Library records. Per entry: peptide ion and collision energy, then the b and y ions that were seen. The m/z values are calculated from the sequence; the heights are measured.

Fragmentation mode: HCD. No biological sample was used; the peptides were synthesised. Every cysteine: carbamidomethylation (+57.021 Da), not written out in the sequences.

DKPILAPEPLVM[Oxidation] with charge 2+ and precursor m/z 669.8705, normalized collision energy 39
166.053 100 y1
244.129 7 b2
265.122 61 y2
319.697 1 b6^2
341.182 3 b3
368.224 2 b7^2
378.206 3 y3
432.745 1 b8^2
454.266 6 b4
475.258 34 y4
481.271 2 b9^2
567.350 6 b5
604.301 1 y5
638.387 19 b6
701.354 4 y6
735.440 1 b7
772.391 2 y7
864.483 18 b8
961.535 1 b9
1074.619 4 b10
1173.688 1 b11

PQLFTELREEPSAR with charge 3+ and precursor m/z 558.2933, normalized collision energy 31
175.119 9 y1
226.119 31 b2
339.203 7 b3
430.241 11 y4
479.259 20 y8^2
543.781 1 y9^2
594.304 13 y10^2
667.839 40 y11^2
688.326 2 y6
714.362 1 b12^2
724.381 100 y12^2
788.410 50 y13^2

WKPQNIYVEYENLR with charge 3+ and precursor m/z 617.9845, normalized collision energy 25
175.119 6 y1
266.148 1 y4^2
288.203 4 y2
315.182 12 b2
327.672 6 b5^2
347.680 10 y5^2
384.214 16 b6^2
402.246 17 y3
412.201 2 y6^2
461.735 7 y7^2
465.745 12 b7^2
515.279 5 b8^2
531.289 34 y4
540.293 2 b4
543.267 4 y8^2
579.801 6 b9^2
654.336 20 b5
661.332 1 b10^2
694.352 78 y5
767.420 28 b6
769.386 14 y12^2
823.394 100 y6
833.433 3 y13^2
839.417 1 b13^2
922.463 72 y7
930.483 24 b7
1029.552 9 b8
1085.526 37 y8
1158.594 7 b9
1198.610 1 y9
1312.653 1 y10

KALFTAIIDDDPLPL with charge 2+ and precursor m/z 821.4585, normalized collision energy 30
132.102 1 y1
200.139 1 b2
229.155 100 y2
313.223 1 b3
342.239 1 y3
373.234 1 b7^2
429.776 1 b8^2
439.292 1 y4
460.292 1 b4
487.289 1 b9^2
544.803 1 b10^2
554.318 1 y5
561.340 1 b5
602.316 1 b11^2
632.377 3 b6
650.843 1 b12^2
745.461 7 b7
755.911 1 b14^2
784.372 1 y7
858.545 4 b8
897.456 1 y8
973.572 2 b9
1088.599 2 b10
1203.626 9 b11
1300.678 2 b12
1413.762 14 b13

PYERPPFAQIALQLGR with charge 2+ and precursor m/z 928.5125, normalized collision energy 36
175.119 36 y1
261.123 34 b2
390.166 8 b3
543.772 17 b9^2
546.267 54 b4
635.833 7 b11^2
655.883 33 y12^2
657.404 6 y6
733.933 31 y13^2
898.547 9 y8
1213.705 17 y11
1310.758 100 y12

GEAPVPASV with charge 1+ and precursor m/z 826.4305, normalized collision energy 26
187.071 1 b2
205.118 3 y2
258.108 3 b3
276.155 1 y3
355.161 7 b4
373.208 100 y4
454.230 14 b5
472.277 1 y5
551.282 1 b6
569.329 22 y6
622.320 9 b7
640.366 6 y7
709.352 6 b8